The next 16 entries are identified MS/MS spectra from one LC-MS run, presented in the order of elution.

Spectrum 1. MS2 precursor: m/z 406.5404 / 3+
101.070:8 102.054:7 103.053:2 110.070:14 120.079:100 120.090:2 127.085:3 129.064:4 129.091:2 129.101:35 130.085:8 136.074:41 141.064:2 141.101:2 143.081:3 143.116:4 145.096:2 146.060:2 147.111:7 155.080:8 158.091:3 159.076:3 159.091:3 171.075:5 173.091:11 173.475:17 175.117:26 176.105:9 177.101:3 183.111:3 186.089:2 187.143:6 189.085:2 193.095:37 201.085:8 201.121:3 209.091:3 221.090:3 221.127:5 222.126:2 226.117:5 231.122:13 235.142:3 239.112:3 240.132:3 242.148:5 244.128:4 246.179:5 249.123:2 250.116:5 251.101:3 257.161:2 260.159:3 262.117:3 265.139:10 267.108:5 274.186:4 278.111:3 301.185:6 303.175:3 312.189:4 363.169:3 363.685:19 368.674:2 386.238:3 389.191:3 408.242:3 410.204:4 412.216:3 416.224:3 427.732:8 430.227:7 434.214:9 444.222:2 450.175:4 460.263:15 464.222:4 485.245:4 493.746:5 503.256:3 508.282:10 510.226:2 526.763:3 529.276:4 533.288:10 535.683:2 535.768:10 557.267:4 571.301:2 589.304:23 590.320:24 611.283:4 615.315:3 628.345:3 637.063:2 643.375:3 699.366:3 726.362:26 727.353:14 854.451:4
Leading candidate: FTDKHEWVR, probability 0.99
Identified fragments: 102.05: imm(E), 110.07: imm(H), 120.08: imm(F), 158.09: y(1)-NH3, 159.09: imm(W), 175.12: y(1), 221.13: a(2), 249.12: b(2), 257.16: y(2)-NH3, 274.19: y(2), 363.69: y(5)(2+), 427.73: y(6)(2+), 460.26: y(3), 485.25: y(7)(2+), 510.23: internal DKHE, 526.76: y(8)-H2O(2+), 535.77: y(8)(2+), 589.30: y(4), 611.28: b(5)-H2O, 726.36: y(5), 854.45: y(6)

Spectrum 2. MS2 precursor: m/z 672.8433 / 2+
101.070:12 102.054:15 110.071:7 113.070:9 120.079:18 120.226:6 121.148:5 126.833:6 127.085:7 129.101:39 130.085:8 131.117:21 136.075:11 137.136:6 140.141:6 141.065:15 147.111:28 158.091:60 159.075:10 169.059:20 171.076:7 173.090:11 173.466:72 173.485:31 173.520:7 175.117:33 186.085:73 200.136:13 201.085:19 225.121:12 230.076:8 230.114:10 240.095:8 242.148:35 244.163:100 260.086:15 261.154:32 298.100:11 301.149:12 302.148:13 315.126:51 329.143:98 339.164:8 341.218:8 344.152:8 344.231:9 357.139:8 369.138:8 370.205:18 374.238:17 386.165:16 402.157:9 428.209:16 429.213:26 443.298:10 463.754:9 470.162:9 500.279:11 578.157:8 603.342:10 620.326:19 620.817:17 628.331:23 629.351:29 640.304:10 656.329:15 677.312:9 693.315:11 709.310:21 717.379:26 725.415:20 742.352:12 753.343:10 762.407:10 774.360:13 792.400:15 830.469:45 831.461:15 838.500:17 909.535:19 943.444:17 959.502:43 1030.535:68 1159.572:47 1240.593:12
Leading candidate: NAEAELNTQINK, probability 0.99
Identified fragments: 101.07: imm(Q), 102.05: imm(E), 129.10: y(1)-H2O, 130.09: y(1)-NH3, 147.11: y(1), 158.09: a(2), 169.06: b(2)-NH3, 186.09: b(2), 261.15: y(2), 298.10: b(3)-NH3, 315.13: b(3), 344.15: internal NTQ, 369.14: b(4)-NH3, 374.24: y(3), 386.17: b(4), 428.21: internal AELN, 603.34: y(5), 717.38: y(6), 830.47: y(7), 959.50: y(8), 1030.54: y(9), 1159.57: y(10)

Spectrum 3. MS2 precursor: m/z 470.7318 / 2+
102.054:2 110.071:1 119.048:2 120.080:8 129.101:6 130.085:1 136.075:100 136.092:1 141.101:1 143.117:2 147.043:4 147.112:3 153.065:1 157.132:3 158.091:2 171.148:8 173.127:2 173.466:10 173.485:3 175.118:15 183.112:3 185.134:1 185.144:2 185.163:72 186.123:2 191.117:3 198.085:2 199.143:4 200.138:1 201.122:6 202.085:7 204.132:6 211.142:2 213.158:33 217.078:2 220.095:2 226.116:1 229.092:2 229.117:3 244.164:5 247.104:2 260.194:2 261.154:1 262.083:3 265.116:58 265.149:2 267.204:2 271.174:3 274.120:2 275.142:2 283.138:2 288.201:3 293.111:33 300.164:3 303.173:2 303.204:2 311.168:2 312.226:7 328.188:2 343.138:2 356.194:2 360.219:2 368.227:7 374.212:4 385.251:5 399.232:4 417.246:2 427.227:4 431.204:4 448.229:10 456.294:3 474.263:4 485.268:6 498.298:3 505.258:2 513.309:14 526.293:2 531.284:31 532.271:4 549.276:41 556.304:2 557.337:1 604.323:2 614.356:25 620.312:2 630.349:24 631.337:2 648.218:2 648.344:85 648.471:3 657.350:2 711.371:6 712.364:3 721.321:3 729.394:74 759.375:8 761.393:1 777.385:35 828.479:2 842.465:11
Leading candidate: YEVTC(+57.02)LR, probability 0.99
Identified fragments: 102.05: imm(E), 136.08: imm(Y), 158.09: y(1)-NH3, 173.13: internal VT-CO, 175.12: y(1), 183.11: internal VT-H2O, 201.12: internal VT, 229.12: internal EV, 262.08: internal TC(+57.02), 265.12: a(2), 271.17: y(2)-NH3, 274.12: internal C(+57.02)L, 275.14: y(4)(2+), 288.20: y(2), 293.11: b(2), 431.20: y(3)-NH3, 448.23: y(3), 549.28: y(4), 648.34: y(5), 759.38: y(6)-H2O, 777.39: y(6)
Probably co-isolated: VLDTGAPIR, 2+, precursor 471.27. Ions: 213.16: b(2), 385.25: y(3), 513.31: y(5), 614.36: y(6), 842.47: y(8)

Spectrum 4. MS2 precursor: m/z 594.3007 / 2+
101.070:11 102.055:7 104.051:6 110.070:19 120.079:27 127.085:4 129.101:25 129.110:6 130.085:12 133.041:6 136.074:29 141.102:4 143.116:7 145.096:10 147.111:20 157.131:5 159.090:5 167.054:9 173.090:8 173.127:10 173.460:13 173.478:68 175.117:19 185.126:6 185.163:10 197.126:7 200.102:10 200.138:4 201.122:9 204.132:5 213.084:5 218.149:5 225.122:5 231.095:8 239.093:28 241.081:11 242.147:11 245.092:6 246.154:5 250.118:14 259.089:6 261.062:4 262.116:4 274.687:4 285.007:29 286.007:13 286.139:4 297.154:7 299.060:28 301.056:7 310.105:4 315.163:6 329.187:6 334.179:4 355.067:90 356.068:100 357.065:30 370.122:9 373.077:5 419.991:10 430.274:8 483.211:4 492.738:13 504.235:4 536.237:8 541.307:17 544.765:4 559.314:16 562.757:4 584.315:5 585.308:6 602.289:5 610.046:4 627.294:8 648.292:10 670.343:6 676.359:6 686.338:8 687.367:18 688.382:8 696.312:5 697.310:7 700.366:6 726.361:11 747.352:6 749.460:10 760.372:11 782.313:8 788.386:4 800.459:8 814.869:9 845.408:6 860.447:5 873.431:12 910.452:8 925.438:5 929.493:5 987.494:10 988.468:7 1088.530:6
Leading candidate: EEELQEALAR, probability 0.90
Identified fragments: 101.07: imm(Q), 102.06: a(1), 175.12: y(1), 231.10: a(2), 241.08: b(2)-H2O, 246.15: y(2), 259.09: b(2), 370.12: b(3)-H2O, 430.27: y(4), 483.21: b(4)-H2O, 541.31: y(5)-H2O, 559.31: y(5), 670.34: y(6)-NH3, 687.37: y(6), 800.46: y(7), 929.49: y(8)

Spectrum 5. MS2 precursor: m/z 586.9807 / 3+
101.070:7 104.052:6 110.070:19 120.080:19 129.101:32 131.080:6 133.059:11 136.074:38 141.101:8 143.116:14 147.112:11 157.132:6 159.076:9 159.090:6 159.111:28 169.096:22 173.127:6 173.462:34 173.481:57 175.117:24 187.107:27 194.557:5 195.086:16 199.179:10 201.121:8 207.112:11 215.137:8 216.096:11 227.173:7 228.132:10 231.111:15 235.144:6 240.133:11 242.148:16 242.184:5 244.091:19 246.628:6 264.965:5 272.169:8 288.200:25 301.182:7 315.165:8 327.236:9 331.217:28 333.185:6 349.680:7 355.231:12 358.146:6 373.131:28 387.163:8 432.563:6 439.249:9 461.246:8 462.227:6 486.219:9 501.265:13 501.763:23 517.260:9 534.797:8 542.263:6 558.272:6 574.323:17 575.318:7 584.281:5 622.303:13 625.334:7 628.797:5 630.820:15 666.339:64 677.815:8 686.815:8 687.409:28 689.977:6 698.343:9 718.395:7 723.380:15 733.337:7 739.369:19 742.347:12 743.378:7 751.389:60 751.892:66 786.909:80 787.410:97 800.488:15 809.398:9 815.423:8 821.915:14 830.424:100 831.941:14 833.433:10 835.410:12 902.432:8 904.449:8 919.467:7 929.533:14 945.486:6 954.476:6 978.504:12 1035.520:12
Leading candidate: VSAGIANLNYNPVDRR, probability 0.99
Identified fragments: 136.07: imm(Y), 159.11: a(2), 169.10: b(2)-H2O, 175.12: y(1), 187.11: b(2), 216.10: internal SAG, 240.13: b(3)-H2O, 242.15: internal AGI, 315.17: b(4), 331.22: y(2), 501.27: y(13)(3+), 517.26: y(8)(2+), 622.30: y(10)-NH3(2+), 625.33: y(5)-NH3, 630.82: y(10)(2+), 666.34: y(11)(2+), 751.39: y(13)(2+), 751.89: y(13)(2+)+i, 786.91: y(14)(2+), 787.41: y(14)(2+)+i, 821.92: y(15)-NH3(2+), 830.42: y(15)(2+), 902.43: y(7)-NH3, 919.47: y(7)

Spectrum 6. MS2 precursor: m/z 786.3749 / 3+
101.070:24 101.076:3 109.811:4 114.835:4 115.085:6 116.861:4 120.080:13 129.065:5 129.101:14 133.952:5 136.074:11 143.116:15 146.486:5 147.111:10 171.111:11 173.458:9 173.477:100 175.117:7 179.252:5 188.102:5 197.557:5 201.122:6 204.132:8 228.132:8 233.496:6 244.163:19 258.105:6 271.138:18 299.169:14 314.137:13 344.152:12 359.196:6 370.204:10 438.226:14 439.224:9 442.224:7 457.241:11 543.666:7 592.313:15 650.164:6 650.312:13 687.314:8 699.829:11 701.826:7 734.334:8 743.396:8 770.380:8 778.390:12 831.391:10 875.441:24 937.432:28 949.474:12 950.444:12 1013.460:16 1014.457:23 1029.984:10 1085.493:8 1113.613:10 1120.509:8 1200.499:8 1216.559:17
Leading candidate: AVQGQPDTKDTPDEPWAFQAR, probability 0.90
Identified fragments: 101.07: imm(Q), 120.08: imm(F), 143.12: a(2), 171.11: b(2), 175.12: y(1), 299.17: b(3), 438.23: y(7)(2+), 442.22: internal PDTK, 592.31: y(5), 778.39: y(6), 831.39: y(14)(2+), 875.44: y(7), 937.43: y(16)(2+), 1085.49: y(19)-NH3(2+), 1216.56: y(10)

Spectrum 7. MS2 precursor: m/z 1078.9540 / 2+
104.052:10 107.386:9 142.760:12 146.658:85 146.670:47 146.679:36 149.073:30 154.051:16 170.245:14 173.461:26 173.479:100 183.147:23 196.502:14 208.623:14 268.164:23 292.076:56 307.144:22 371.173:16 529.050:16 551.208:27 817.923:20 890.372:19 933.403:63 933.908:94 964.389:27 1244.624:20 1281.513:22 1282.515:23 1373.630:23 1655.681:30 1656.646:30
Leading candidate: MC(+57.02)PLGPGYTTDGQDIDEC(+57.02)K, probability 0.90
Identified fragments: 104.05: imm(M), 268.16: internal PLG, 292.08: b(2), 307.14: y(2), 371.17: internal C(+57.02)PL, 551.21: y(4), 933.40: y(17)(2+), 933.91: y(17)(2+)+i, 964.39: y(8), 1281.51: y(11), 1282.52: y(11)+i, 1655.68: y(15)

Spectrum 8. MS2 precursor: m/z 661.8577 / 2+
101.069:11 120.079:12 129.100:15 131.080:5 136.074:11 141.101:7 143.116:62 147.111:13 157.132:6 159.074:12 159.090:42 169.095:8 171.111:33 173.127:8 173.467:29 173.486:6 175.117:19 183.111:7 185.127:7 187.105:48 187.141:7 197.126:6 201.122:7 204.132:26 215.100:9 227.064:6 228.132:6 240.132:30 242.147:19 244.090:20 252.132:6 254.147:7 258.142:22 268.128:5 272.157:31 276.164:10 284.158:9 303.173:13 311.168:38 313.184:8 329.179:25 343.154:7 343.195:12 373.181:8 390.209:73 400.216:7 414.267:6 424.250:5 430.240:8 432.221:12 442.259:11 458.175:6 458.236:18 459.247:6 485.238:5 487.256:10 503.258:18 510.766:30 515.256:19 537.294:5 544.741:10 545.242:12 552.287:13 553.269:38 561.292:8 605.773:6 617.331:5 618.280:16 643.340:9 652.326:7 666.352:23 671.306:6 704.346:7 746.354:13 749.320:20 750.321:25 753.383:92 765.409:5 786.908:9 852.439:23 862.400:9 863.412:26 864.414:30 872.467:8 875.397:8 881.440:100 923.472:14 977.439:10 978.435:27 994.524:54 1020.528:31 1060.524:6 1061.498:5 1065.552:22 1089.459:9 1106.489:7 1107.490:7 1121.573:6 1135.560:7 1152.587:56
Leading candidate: AVSALQSLYNTR, probability 0.99
Identified fragments: 101.07: imm(Q), 131.08: internal SA-CO, 136.07: imm(Y), 143.12: a(2), 157.13: internal AL-CO, 159.07: internal SA, 169.10: internal VS-H2O, 171.11: b(2), 173.13: internal SL-CO, 175.12: y(1), 183.11: internal SL-H2O, 185.13: internal AL, 187.11: internal VS, 201.12: internal SL, 240.13: b(3)-H2O, 242.15: internal LQ, 254.15: internal SAL-H2O, 258.14: b(3), 272.16: internal SAL, 276.16: y(2), 311.17: b(4)-H2O, 313.18: internal ALQ, 329.18: b(4), 373.18: y(3)-NH3, 390.21: y(3), 400.22: internal SALQ, 414.27: a(5), 424.25: b(5)-H2O, 432.22: y(7)-H2O(2+), 442.26: b(5), 553.27: y(4), 617.33: y(11)-H2O(2+), 666.35: y(5), 753.38: y(6), 864.41: y(7)-NH3, 881.44: y(7), 994.52: y(8), 1065.55: y(9), 1135.56: y(10)-NH3, 1152.59: y(10)

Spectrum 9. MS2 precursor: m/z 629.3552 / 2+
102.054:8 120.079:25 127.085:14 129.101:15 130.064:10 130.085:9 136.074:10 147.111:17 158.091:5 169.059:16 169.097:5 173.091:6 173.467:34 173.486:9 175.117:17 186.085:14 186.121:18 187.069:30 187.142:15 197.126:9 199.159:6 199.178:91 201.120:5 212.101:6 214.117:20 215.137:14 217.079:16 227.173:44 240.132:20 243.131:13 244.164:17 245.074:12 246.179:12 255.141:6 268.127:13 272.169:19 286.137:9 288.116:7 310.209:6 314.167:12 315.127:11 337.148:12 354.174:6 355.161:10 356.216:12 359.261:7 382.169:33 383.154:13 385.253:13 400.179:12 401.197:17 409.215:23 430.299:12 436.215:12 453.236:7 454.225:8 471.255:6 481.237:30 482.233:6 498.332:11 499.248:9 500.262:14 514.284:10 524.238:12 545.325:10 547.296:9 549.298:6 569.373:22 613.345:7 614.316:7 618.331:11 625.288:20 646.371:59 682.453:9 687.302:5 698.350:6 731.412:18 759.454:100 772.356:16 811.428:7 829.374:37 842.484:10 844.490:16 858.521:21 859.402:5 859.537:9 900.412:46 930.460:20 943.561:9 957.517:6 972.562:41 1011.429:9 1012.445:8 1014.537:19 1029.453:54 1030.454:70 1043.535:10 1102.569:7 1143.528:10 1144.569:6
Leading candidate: EGVNVITDALVK, probability 0.99
Identified fragments: 102.05: a(1), 129.10: y(1)-H2O, 130.09: y(1)-NH3, 147.11: y(1), 169.06: b(2)-H2O, 187.07: b(2), 246.18: y(2), 268.13: b(3)-H2O, 286.14: b(3), 288.12: internal TDA, 359.26: y(3), 382.17: b(4)-H2O, 383.15: b(4)-NH3, 400.18: b(4), 401.20: internal ITDA, 430.30: y(4), 471.26: a(5), 481.24: b(5)-H2O, 499.25: b(5), 545.33: y(5), 646.37: y(6), 759.45: y(7), 858.52: y(8), 972.56: y(9)
Probably co-isolated: LLEAGFTDSFR, 2+, precursor 628.32. Ions: 175.12: y(1), 227.17: b(2), 356.22: b(3), 409.22: y(3), 524.24: y(4), 625.29: y(5), 772.36: y(6), 829.37: y(7), 900.41: y(8), 1029.45: y(9)

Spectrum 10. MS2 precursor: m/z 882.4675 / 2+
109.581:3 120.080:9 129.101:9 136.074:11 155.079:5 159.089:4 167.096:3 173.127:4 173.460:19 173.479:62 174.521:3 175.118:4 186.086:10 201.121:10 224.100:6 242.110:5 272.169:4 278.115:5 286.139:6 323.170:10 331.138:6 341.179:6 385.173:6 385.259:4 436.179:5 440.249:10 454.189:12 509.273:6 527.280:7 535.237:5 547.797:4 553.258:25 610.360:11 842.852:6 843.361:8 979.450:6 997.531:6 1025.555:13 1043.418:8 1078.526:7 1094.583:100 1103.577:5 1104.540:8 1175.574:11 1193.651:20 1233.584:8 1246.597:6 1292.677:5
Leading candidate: (+42.01)-TSPGSVVPGTTGAPLQPR, probability 0.90
Identified fragments: 175.12: y(1), 224.10: internal SPG-H2O, 242.11: internal SPG, 272.17: y(2), 341.18: internal PGSV, 440.25: internal PGSVV, 454.19: b(5)-H2O, 547.80: y(11)(2+), 553.26: b(6)-H2O, 610.36: y(5), 997.53: y(10), 1094.58: y(11), 1193.65: y(12)

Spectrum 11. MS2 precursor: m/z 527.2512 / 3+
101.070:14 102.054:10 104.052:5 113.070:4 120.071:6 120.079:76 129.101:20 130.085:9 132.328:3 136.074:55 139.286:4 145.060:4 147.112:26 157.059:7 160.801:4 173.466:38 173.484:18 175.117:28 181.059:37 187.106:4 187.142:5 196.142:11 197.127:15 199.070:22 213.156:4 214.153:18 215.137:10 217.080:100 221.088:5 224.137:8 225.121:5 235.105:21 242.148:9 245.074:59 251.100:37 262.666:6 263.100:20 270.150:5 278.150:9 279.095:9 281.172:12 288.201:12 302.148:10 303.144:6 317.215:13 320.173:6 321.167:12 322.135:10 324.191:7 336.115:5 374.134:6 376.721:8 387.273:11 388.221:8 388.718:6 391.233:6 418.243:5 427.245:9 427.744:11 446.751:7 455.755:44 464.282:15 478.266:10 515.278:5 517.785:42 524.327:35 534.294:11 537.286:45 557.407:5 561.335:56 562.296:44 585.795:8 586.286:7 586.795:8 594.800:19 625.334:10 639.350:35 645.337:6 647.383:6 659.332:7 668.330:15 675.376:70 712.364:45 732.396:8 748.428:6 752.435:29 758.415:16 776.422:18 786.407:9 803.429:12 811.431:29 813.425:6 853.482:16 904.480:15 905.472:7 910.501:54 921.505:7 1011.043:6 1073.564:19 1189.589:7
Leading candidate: DEFDYGTLDHVIR, probability 0.99
Identified fragments: 102.05: imm(E), 120.08: imm(F), 136.07: imm(Y), 175.12: y(1), 187.14: internal TL-CO, 197.13: internal TL-H2O, 213.16: internal VI, 215.14: internal TL, 217.08: a(2), 221.09: internal YG, 235.11: internal FD-CO, 245.07: b(2), 251.10: internal DY-CO, 262.67: y(4)(2+), 263.10: internal FD, 279.10: internal DY, 288.20: y(2), 322.14: internal YGT, 336.12: internal DYG, 374.13: b(3)-H2O, 376.72: y(6)(2+), 387.27: y(3), 418.24: y(7)-H2O(2+), 427.25: y(7)(2+), 446.75: y(8)-H2O(2+), 455.76: y(8)(2+), 524.33: y(4), 537.29: y(9)(2+), 585.80: y(10)-H2O(2+), 586.29: y(10)-NH3(2+), 594.80: y(10)(2+), 639.35: y(5), 659.33: y(11)-H2O(2+), 668.33: y(11)(2+), 752.44: y(6), 853.48: y(7), 910.50: y(8), 1073.56: y(9)
Probably co-isolated: YRLELTQNPFGLK, 3+, precursor 526.96. Ions: 147.11: y(1), 317.22: y(3), 464.28: y(4), 561.34: y(5), 562.30: b(4), 675.38: b(5), 776.42: b(6), 803.43: y(7), 904.48: b(7)

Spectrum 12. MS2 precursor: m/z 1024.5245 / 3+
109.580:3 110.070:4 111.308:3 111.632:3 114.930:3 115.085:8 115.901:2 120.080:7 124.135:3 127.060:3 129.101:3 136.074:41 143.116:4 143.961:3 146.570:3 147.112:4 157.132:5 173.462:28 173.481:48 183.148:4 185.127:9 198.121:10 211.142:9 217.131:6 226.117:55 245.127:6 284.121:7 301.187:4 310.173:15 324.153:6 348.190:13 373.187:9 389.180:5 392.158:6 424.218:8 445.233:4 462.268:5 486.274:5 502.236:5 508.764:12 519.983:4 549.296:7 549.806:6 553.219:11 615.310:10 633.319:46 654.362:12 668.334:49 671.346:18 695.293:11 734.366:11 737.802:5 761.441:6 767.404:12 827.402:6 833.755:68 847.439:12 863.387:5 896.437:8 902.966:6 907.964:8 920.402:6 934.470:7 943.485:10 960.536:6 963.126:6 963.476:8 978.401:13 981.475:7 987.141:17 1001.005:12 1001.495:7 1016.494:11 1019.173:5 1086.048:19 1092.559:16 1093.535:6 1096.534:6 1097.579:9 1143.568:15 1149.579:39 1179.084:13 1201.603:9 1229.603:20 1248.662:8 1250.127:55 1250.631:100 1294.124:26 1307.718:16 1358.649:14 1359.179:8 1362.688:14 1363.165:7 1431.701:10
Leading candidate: ALYPQPPNEDAAPADLTPIHLLTPPEYK, probability 0.90
Identified fragments: 110.07: imm(H), 129.10: y(1)-H2O, 136.07: imm(Y), 147.11: y(1), 157.13: a(2), 185.13: b(2), 284.12: internal PAD, 310.17: y(2), 324.15: internal PPE, 348.19: b(3), 389.18: internal YPQ, 445.23: b(4), 549.30: y(9)(2+), 553.22: internal PPNED, 615.31: y(5)-H2O, 633.32: y(5), 654.36: y(11)(2+), 734.37: y(6), 761.44: y(13)(2+), 767.40: b(7), 847.44: y(7), 943.49: y(8)-NH3, 960.54: y(8), 1097.58: y(9), 1201.60: y(22)(2+), 1250.13: y(23)(2+), 1250.63: y(23)(2+)+i, 1307.72: y(11), 1362.69: y(25)(2+)

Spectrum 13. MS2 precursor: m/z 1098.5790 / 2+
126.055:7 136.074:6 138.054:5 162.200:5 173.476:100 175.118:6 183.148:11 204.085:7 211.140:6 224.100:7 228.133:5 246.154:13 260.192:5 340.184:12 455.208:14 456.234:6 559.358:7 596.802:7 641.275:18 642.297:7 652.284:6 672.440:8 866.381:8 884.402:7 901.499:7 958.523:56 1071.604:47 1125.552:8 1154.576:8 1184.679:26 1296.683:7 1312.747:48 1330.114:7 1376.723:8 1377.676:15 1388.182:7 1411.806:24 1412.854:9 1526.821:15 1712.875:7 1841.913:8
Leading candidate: GSPIEDADVQIIGNDITLVAR, probability 0.99
Identified fragments: 175.12: y(1), 224.10: b(3)-H2O, 228.13: internal VQ, 246.15: y(2), 340.18: internal PIE, 455.21: internal PIED, 559.36: y(5), 641.28: internal PIEDAD, 652.28: b(7)-H2O, 672.44: y(6), 866.38: b(9)-H2O, 884.40: b(9), 901.50: y(8), 958.52: y(9), 1071.60: y(10), 1125.55: b(11), 1184.68: y(11), 1312.75: y(12), 1411.81: y(13), 1526.82: y(14), 1712.88: y(16), 1841.91: y(17)

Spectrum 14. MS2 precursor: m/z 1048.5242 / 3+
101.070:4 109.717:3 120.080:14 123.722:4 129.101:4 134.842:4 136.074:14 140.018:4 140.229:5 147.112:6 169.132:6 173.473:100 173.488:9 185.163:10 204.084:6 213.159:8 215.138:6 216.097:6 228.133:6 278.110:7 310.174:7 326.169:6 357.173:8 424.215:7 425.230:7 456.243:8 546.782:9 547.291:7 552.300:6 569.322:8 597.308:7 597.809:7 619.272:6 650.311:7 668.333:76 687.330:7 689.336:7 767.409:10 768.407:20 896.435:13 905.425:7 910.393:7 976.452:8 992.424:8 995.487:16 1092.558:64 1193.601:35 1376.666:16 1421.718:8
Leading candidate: VIENLQAGSC(+57.02)FINNYNITPVEVPFGGYK, probability 0.90
Identified fragments: 101.07: imm(Q), 120.08: imm(F), 129.10: y(1)-H2O, 136.07: imm(Y), 147.11: y(1), 185.16: a(2), 213.16: b(2), 215.14: internal IT, 216.10: internal AGS, 228.13: internal NL, 278.11: internal NY, 310.17: y(2), 326.17: internal PVE, 357.17: internal IEN, 424.22: y(4), 456.24: b(4), 546.78: y(10)(2+), 552.30: b(5)-NH3, 569.32: b(5), 597.31: y(11)(2+), 597.81: y(11)(2+)+i, 668.33: y(6), 767.41: y(7), 768.41: b(7), 896.44: y(8), 1092.56: y(10), 1193.60: y(11)

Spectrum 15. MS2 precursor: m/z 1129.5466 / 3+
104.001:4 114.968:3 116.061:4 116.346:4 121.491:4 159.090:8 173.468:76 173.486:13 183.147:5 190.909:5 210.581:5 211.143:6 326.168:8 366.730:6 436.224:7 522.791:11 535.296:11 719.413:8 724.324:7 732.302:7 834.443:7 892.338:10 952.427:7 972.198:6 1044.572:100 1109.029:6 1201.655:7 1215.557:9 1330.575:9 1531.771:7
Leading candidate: FC(+57.02)APAGQC(+57.02)PIIDPLWESDEGVPIDAIVFGGR, probability 0.90
Identified fragments: 159.09: imm(W), 183.15: internal PI-CO, 211.14: internal PI, 326.17: internal IDP, 436.22: y(4), 522.79: y(10)(2+), 535.30: y(5), 719.41: y(7), 732.30: b(7), 834.44: y(8), 892.34: b(8), 1044.57: y(10), 1215.56: b(11), 1330.58: b(12), 1531.77: y(15)

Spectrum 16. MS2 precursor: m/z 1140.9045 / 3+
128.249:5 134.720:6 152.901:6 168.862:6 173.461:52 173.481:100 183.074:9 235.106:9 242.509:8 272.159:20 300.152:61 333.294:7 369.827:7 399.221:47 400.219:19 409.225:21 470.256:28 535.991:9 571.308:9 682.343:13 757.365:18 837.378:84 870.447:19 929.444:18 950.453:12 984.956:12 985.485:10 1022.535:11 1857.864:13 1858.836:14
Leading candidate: (+42.01)-SAVVATEGLFFSALQPSTSVTTYAIPTDDHPR, probability 0.90
Identified fragments: 183.07: b(2)-H2O, 235.11: internal FS, 272.16: a(3), 300.15: b(3), 399.22: b(4), 409.23: y(3), 470.26: b(5), 571.31: b(6), 757.37: b(8), 837.38: y(7), 870.45: b(9), 929.44: y(17)(2+), 950.45: y(8), 984.96: y(18)-NH3(2+), 1857.86: y(17)

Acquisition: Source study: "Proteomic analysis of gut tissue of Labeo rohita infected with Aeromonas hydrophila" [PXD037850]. The sample comes from Labeo rohita. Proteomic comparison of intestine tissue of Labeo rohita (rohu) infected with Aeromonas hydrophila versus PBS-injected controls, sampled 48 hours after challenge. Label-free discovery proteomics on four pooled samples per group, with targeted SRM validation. Experimental condition: material: intestine tissue; treatment: vehicle (PBS injection); time: 48 hours post infection. The proteins underwent trypsin digestion. Instrument = Orbitrap Fusion; fragmentation = HCD.